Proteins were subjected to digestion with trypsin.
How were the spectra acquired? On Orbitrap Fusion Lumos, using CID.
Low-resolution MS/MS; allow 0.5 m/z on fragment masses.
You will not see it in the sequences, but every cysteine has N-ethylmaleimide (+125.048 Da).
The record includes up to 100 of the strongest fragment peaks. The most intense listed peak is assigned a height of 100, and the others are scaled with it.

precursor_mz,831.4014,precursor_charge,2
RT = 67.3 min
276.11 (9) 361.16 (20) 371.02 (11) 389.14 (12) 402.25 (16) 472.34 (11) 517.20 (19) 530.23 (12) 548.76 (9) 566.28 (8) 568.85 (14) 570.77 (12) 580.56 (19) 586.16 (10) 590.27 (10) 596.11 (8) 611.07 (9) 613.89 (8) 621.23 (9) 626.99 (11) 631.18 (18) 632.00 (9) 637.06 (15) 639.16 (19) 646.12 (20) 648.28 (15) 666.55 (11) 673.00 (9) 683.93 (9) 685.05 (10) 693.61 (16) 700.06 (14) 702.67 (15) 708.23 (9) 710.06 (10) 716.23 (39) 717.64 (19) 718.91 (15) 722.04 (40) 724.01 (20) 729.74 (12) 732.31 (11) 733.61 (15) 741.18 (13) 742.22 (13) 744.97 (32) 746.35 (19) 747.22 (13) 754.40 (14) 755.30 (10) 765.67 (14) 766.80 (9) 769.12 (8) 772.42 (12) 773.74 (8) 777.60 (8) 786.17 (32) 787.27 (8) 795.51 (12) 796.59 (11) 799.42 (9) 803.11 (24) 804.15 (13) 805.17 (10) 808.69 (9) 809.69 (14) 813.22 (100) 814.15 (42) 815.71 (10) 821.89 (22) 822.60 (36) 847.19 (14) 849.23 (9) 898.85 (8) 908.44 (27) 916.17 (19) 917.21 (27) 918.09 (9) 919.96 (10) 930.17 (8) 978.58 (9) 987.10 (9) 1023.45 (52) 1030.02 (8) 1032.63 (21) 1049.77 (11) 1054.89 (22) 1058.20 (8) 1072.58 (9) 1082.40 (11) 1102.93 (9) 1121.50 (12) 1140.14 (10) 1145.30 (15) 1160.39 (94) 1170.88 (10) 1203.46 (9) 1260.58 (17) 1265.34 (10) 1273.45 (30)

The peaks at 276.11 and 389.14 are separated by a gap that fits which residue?
The match is leucine or isoleucine (L/I): gap 113.03, residue mass 113.08.

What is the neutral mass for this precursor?
M = (m/z − 1.00728) × 2 = 1660.788 Da.

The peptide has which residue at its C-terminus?
Arginine (R).

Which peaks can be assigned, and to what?
402.25 -> y3+, 517.20 -> y4+, 646.12 -> y5+, 744.97 -> y6+, 908.44 -> y7+, 1023.45 -> y8+, 1160.39 -> y9+, 1273.45 -> y10+, 722.04 -> y12++, 276.11 -> b3+, 389.14 -> b4+, 639.16 -> b6+, 917.21 -> b8+, 1145.30 -> b10+, 371.02 -> b4-H2O+, 621.23 -> b6-H2O+, 822.60 -> precursor-H2O++, 918.09 -> b8+ iso1

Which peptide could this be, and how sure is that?
#1 SMGLIHDYVEDLNR, probability 99%

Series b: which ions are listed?
b3, b4, b6, b8 and b10.